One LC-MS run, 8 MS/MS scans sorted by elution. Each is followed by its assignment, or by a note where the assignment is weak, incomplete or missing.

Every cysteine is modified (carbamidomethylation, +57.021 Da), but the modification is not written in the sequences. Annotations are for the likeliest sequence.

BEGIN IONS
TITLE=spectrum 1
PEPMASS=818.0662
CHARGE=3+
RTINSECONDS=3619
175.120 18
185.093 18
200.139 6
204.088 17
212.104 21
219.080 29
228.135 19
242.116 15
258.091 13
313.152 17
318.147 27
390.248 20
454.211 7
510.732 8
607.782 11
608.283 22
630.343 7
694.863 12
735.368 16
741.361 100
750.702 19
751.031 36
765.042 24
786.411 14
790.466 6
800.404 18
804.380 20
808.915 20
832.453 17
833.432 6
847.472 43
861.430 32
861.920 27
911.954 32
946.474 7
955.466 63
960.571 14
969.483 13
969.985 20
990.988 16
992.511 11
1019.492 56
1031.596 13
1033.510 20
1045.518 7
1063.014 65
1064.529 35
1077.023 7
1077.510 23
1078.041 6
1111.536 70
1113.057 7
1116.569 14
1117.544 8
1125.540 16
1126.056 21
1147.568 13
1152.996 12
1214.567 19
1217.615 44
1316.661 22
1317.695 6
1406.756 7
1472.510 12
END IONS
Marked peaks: 741.361 is y21+++ | 1111.536 is y21++ | 1063.014 is y20++ | 955.466 is y17++ | 1019.492 is y19++ | 911.954 is y16++ | 861.430 is y15++ | 765.042 is y22+++ | 212.104 is b3-H2O+ | 390.248 is y3+ | 175.120 is y1+ | 313.152 is internal-APSG | 990.988 is y18++ | 242.116 is internal-PSG | 694.863 is y12++ | 630.343 is y11++ | 833.432 is y7+
Best candidate: GTAPSGASTGEFEALELRDGDKSR isolated at M+1, probability 0.99
Elemental formula: C101H163N31O40
Bonds covered: 13 of 23
Order not shown by the fragments: G1-T2, G10-F12, A14-L17, R18-D21, K22-S23

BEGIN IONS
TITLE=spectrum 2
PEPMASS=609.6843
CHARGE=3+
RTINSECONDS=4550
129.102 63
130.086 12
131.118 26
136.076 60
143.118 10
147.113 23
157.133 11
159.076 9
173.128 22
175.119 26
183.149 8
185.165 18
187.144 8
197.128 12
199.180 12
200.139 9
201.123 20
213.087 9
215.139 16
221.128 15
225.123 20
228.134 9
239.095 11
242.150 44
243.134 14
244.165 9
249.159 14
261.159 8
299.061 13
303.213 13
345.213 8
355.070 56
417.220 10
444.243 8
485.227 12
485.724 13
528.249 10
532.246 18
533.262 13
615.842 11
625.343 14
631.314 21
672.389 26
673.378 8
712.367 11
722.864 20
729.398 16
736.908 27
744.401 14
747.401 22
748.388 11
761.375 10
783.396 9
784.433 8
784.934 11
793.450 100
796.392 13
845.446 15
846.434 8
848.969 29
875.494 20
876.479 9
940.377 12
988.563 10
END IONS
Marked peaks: 793.450 is y13++ | 129.102 is y1-H2O+ | 242.150 is b2+ | 848.969 is y14-NH3++ | 736.908 is y12++ | 672.389 is y11++ | 147.113 is y1+ | 747.401 is y6+ | 225.123 is b2-NH3+ | 303.213 is y2+ | 130.086 is y1-NH3+ | 615.842 is y10++ | 784.934 is y13-NH3++
Best candidate: IQLELNQVK[+14.0157]SEIDRK, probability 0.35 or another sequence or form, probability 0.65

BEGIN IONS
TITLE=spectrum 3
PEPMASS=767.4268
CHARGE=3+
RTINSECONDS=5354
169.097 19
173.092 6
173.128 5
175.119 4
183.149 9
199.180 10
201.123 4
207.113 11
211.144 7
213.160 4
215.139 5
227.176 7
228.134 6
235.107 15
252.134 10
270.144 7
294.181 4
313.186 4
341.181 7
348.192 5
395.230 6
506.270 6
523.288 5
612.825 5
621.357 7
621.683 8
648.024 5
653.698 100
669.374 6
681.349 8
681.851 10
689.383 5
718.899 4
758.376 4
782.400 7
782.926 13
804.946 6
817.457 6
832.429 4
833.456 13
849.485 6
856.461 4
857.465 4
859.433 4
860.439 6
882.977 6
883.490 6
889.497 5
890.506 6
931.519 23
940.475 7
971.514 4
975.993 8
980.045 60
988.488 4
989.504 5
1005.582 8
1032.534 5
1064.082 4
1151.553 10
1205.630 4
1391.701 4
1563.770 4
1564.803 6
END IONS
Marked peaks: 980.045 is y19++ | 931.519 is y18++ | 782.926 is b17++ | 833.456 is y16++ | 252.134 is b3-H2O+ | 1005.582 is y9+ | 270.144 is b3+ | 341.181 is b4+ | 173.092 is b2+ | 882.977 is y17++ | 395.230 is y3+ | 849.485 is y7+ | 1564.803 is b17+ | 804.946 is y15++ | 523.288 is y4+ | 313.186 is a4+ | 1064.082 is y21++ | 294.181 is internal-PPV
Best candidate: ATPAPPVGPALGQHGVNIVQFTK isolated at M+1, probability 0.99
Elemental formula: C105H167N29O29
Bonds covered: 12 of 22
Order not shown by the fragments: A1-T2, P9-H14, G15-V16, I18-V19, F21-K23

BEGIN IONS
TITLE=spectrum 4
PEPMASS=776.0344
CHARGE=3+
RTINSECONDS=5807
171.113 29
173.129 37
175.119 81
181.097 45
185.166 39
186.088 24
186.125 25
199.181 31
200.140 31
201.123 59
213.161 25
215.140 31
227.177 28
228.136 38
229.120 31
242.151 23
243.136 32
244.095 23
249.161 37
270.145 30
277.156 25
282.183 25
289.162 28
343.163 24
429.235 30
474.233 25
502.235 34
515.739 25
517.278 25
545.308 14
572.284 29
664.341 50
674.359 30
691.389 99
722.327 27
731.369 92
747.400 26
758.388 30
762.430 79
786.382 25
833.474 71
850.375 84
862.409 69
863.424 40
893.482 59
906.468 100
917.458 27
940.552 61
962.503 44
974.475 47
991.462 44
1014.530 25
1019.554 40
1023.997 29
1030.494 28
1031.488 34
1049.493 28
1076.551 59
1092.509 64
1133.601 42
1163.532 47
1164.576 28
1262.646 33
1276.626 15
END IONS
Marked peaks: 731.369 is y6+ | 850.375 is b8+ | 175.119 is y1+ | 862.409 is y7+ | 1092.509 is y9+ | 1163.532 is y10+ | 181.097 is b2-CH4SO+ | 991.462 is y8+ | 228.136 is internal-AVG | 1031.488 is y19-H2O++ | 502.235 is b5+ | 674.359 is y5+ | 722.327 is b7+ | 786.382 is b8-CH4SO+ | 1276.626 is y11+ | 545.308 is y4+
Best candidate: M[+15.9949]PSAVGYQPTLATEMGELQER isolated at M+2, probability 0.90 or MP[+15.9949]SAVGYQPTLATEMGELQER isolated at M+2, probability 0.05
The doubt is over which residue is modified.
Elemental formula: C98H158N26O35S2
Bonds covered: 12 of 20
Order not shown by the fragments: M1-V5, G6-Y7, P9-T10, L18-E20

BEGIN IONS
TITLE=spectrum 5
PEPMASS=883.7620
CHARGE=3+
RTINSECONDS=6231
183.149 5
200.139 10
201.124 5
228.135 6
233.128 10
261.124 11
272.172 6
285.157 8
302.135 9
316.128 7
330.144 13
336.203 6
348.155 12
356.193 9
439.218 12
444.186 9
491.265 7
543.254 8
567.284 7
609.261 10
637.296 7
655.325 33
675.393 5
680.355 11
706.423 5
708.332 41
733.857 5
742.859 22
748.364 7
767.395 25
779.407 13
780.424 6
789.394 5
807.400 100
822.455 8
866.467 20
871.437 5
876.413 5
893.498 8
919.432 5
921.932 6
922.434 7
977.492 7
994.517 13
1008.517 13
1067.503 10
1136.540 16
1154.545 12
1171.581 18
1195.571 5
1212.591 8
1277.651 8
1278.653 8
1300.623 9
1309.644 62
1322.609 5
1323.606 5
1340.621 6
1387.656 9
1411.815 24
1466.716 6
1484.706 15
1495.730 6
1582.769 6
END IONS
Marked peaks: 807.400 is b8+ | 1309.644 is y10+ | 708.332 is b7+ | 655.325 is y10++ | 767.395 is y6+ | 866.467 is y7+ | 1136.540 is b11-H2O+ | 330.144 is internal-PYS-H2O | 994.517 is y8+ | 779.407 is a8+ | 348.155 is internal-PYS | 439.218 is y3+ | 1154.545 is b11+ | 261.124 is internal-PY | 680.355 is y5+ | 1067.503 is b10+ | 233.128 is internal-PY-CO | 200.139 is internal-QV-CO | 444.186 is internal-PW[+31.9898]Q | 543.254 is internal-PW[+31.9898]QV | 1212.591 is y9+ | 977.492 is y8-NH3+ | 922.434 is y14++ 13C | 567.284 is y4+ | 748.364 is y11++ | 316.128 is internal-PW[+31.9898] | 637.296 is b6+ | 228.135 is internal-QV | 1495.730 is y11+ | 1582.769 is y12+ | 336.203 is b3+ | 1340.621 is b12+ | 921.932 is y14++ | 789.394 is b8-H2O+ | 201.124 is internal-SL | 1323.606 is b12-H2O+ 13C | 1195.571 is y9-NH3+ | 1322.609 is b12-H2O+
Best candidate: VVHGEDAVPYSWPW[+31.9898]QVSLQYEK, probability 0.90
Elemental formula: C123H173N29O37
Bonds covered: 14 of 21
Protein match: Chymotrypsin-like elastase family member 3A (CELA3A, P09093)
Protein's organism: Homo sapiens
Order not shown by the fragments: V1-H3, G4-D6, P9-Y10, Y20-K22

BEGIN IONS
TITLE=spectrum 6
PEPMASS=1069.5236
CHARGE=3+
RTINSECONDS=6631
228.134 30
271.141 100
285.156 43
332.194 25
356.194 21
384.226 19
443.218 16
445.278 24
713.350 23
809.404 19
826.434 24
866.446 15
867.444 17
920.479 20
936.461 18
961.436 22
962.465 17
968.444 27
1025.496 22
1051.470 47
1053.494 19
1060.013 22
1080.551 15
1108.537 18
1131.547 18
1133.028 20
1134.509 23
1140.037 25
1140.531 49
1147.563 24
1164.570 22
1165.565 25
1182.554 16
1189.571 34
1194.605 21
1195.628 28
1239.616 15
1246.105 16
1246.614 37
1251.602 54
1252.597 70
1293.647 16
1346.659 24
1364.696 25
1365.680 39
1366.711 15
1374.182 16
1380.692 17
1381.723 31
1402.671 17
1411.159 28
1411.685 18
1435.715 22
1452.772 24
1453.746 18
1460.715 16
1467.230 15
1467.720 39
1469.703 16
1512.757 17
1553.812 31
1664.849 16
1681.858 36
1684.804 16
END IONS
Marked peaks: 271.141 is b3+ | 1140.531 is y22++ 13C | 1467.720 is b14-H2O+ | 1246.614 is y24++ 13C | 1189.571 is y23++ | 968.444 is y19++ | 1140.037 is y22++ | 332.194 is y3+ | 445.278 is y4+ | 826.434 is b8+ | 713.350 is b7+ | 809.404 is b8-NH3+ | 384.226 is b4+ | 1246.105 is y24++ | 443.218 is internal-IEEA
Best candidate: NGVIEEALVETIGCSGMTHSAAM[+15.9949]AAEILQGK isolated at M+3, probability 0.60 or NGVIEEALVETIGCSGM[+15.9949]THSAAMAAEILQGK isolated at M+3, probability 0.30
The doubt is over which residue is modified.

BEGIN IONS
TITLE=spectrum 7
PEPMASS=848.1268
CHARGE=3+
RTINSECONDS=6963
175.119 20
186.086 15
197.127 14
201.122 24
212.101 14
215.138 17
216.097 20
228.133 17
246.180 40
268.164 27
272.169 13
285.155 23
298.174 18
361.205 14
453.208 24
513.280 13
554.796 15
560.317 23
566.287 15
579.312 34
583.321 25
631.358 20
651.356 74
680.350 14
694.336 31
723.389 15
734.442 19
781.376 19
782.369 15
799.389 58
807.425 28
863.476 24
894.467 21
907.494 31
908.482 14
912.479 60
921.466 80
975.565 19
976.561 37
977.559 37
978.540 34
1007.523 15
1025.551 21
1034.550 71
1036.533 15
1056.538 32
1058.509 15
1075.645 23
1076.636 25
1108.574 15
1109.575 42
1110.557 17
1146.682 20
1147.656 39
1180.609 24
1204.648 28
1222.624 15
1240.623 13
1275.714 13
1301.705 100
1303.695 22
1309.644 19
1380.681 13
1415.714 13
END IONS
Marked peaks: 1301.705 is y12+ | 921.466 is y8+ | 651.356 is y12++ | 1034.550 is y9+ | 912.479 is b9+ | 799.389 is b8+ | 1109.575 is b11-NH3+ | 246.180 is y2+ | 579.312 is y5+ | 694.336 is y6+ | 1204.648 is y11+ | 807.425 is y7+ | 268.164 is internal-PGL | 583.321 is b6+ | 863.476 is y16-NH3++ | 453.208 is b5-NH3+ | 285.155 is b3+ | 1025.551 is b10+ | 894.467 is b9-H2O+ | 216.097 is internal-TN | 781.376 is b8-H2O+ | 215.138 is internal-IT | 228.133 is internal-VQ | 566.287 is b6-NH3+ | 782.369 is b8-NH3+ | 1222.624 is b12-H2O+ | 186.086 is b2+ | 197.127 is internal-IT-H2O | 212.101 is internal-NP | 361.205 is y3+
Best candidate: QGVQGITDLITNPGLINLDFADVK isolated at M+1, probability 0.98
Elemental formula: C113H185N29O37
Bonds covered: 15 of 23
Order not shown by the fragments: Q1-G2, Q4-I6, T7-D8, T11-N12, G14-L15, F20-A21, V23-K24

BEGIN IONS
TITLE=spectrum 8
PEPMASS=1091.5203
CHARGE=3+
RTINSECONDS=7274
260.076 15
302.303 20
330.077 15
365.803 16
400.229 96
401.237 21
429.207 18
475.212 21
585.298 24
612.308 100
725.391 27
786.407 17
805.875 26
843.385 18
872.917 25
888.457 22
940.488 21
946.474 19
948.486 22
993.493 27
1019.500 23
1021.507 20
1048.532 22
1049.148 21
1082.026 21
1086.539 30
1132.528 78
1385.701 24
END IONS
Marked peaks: 612.308 is y5+ | 400.229 is y3+ | 1132.528 is y9+ | 725.391 is y6+ | 805.875 is b15++ | 888.457 is y7+ | 1082.026 is y18++
Best candidate: ALEDPAGPWGDKIMELMDAVDEYIPDPQR isolated at M+1, probability 0.45 or ALEDPAGPWGDKIMELMNAVDEYIPDPQR isolated at M+2, probability 0.25 or ALEDPAGPWGDKIMELMN[+0.9840]AVDEYIPDPQR isolated at M+1, probability 0.20

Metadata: Enzyme: trypsin.